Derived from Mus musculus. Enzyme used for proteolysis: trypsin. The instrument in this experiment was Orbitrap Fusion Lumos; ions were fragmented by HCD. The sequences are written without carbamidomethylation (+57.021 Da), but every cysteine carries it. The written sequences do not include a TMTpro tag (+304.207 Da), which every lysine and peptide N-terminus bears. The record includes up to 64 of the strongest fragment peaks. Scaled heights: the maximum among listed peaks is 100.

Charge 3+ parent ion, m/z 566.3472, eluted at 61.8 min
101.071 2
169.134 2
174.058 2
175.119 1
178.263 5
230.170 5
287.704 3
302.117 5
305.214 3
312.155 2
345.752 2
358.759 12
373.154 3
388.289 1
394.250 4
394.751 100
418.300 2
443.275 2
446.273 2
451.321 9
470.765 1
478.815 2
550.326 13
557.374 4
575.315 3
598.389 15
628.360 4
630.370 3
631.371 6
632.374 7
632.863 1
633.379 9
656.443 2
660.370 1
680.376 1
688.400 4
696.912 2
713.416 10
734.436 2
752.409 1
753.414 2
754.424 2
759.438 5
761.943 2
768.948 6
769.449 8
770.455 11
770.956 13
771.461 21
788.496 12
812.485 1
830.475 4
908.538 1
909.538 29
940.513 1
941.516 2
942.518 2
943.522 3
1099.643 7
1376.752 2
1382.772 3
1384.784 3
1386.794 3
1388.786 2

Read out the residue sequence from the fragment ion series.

Converting the precursor at m/z 566.3472 (3+) to neutral mass gives 1696.020 Da.

y-ion series, C-terminus onward, starting at 19.018 (water plus a proton):
y1 451.321: +432.303 = K(+304.21)
y2 598.389: +147.068 = F
y3 713.416: +115.027 = tentatively D
y4 812.485: +99.069 = V
y5 909.538: +97.053 = P
From the final y ion to the whole peptide (MH+): 787.49 = an unresolved gap

Reading the b ions from the N-terminus, with a proton (1.007) as the start:
b1 418.300: +417.293 = L/I with the terminal +304.21
b? 788.496: +370.196 = an unresolved gap
b? 1099.643: +311.147 = an unresolved gap
Gap from the last b ion to MH+ - H2O: 579.37 = a gap that may be F + K(+304.21) (this step gives no order)

Partial sequence: L[370.196]PV[115.027]FK. Mass does not tell L from I, so L stands for either.

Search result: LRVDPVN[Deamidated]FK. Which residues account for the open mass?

370.196 Da is RVD, whose residues add up to 370.196.
115.027 Da is N[Deamidated], whose residues add up to 115.027.
Total: 1696.017 Da calculated, 1696.020 Da from the precursor.

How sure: 0.99
Ion assignments: 451.321: y1; 598.389: y2; 713.416: y3; 812.485: y4; 909.538: y5; 418.300: b1; 287.704: b2++; 788.496: b4; 394.751: b4++; 443.275: b5++; 1099.643: b7; 550.326: b7++; 631.371: y8-H2O++; 557.374: b2-NH3; 656.443: b3-NH3; 312.155: int VDP; 305.214: intact tag